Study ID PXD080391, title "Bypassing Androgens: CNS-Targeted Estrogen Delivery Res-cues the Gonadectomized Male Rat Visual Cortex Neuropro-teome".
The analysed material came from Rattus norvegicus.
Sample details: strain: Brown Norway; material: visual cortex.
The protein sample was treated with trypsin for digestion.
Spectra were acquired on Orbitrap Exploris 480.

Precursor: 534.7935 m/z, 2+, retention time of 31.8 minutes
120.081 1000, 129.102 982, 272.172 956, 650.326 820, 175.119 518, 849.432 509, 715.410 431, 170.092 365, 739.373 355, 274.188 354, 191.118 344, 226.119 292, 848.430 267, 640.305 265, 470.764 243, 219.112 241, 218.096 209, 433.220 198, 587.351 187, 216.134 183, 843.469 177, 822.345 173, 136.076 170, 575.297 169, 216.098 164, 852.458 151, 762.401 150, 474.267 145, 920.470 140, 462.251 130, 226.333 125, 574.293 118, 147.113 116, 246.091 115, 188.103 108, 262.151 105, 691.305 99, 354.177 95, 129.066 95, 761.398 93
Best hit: GAPQQIEVAR
Certainty: 99%
Molecular formula: C45H77N15O15 | Precursor mass error: +0.1 ppm | Precursor neutral mass: 1067.572 Da
Peak annotations:
175.119	y1
715.410	y6
226.119	b3
470.764	y8^2+
587.351	y5
843.469	y7
474.267	y4
462.251	y8-NH3^2+
354.177	b4
129.066	b2